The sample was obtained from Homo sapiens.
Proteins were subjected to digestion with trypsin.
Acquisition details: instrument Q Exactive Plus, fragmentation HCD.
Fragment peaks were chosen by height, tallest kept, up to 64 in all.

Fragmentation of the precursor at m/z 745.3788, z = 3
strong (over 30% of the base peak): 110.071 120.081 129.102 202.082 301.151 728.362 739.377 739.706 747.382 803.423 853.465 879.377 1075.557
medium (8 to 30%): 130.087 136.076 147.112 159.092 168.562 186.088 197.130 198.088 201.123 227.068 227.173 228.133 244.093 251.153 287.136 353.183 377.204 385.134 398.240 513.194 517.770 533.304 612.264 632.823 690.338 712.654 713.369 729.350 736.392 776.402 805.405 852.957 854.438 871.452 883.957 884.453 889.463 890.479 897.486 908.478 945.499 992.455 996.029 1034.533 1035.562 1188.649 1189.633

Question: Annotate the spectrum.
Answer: {"147.112": "y1 +K", "377.204": "y3 +TE", "897.486": "y8", "1034.533": "y9 +H", "517.770": "y9²⁺", "632.823": "y11²⁺ +MV", "690.338": "y12²⁺ +D", "803.423": "y14²⁺ +LL", "852.957": "y15²⁺ +V", "945.499": "y17²⁺ +GQ", "996.029": "y18²⁺ +T", "244.093": "b2 +QD", "129.102": "y1-H2O", "130.087": "y1-NH3", "908.478": "y16-NH3²⁺", "227.068": "b2-NH3", "385.134": "b4-NH3", "513.194": "b5-NH3", "612.264": "b6-NH3", "739.377": "p-H2O³⁺", "739.706": "p-NH3³⁺", "186.088": "internal-GQ", "201.123": "internal-VT", "227.173": "internal-LL", "228.133": "internal-QV", "287.136": "internal-TGQ", "398.240": "internal-GQVL", "110.071": "Imm-H", "853.465": "y15²⁺ iso1"}

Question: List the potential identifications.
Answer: QDTGQVLLDMVHNHLGVTEK
P(correct): 0.99
Not ruled out: -